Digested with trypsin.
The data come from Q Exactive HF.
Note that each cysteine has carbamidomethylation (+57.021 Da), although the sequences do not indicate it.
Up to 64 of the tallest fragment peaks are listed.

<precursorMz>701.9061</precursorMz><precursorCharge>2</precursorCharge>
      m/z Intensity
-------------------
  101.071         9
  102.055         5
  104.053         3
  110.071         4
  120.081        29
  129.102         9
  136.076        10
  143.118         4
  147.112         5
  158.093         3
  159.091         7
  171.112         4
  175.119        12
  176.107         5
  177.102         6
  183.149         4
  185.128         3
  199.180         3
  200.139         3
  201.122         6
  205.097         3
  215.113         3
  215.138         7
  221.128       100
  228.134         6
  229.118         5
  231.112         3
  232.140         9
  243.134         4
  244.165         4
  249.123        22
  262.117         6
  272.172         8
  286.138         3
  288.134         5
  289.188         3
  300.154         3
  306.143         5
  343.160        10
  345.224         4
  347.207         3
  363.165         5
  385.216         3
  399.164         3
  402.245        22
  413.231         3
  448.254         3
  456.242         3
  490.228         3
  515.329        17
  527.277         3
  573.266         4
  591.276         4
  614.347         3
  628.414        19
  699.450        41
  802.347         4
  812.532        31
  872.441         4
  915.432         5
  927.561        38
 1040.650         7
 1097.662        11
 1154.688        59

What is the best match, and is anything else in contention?
1. TFGGLDIALLGIGR	99%

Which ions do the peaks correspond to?
imm. F	120.081
internal GL-CO	143.118
y1-NH3	158.093
internal GL	171.112
y1	175.119
internal FG-CO	177.102
internal IA	185.128
internal LD-CO	201.122
internal FG	205.097
y2-NH3	215.113
a2	221.128
internal GGL	228.134
internal LD	229.118
b2-H2O	231.112
y2	232.140
b2	249.123
internal FGG	262.117
internal GLD	286.138
b3-H2O	288.134
internal DIA	300.154
b3	306.143
internal GGLD	343.160
y3	345.224
b4	363.165
y4-NH3	385.216
y4	402.245
y5	515.329
b6-H2O	573.266
b6	591.276
y6	628.414
y7	699.450
y8	812.532
y9	927.561
y10	1040.650
y11	1097.662
y12	1154.688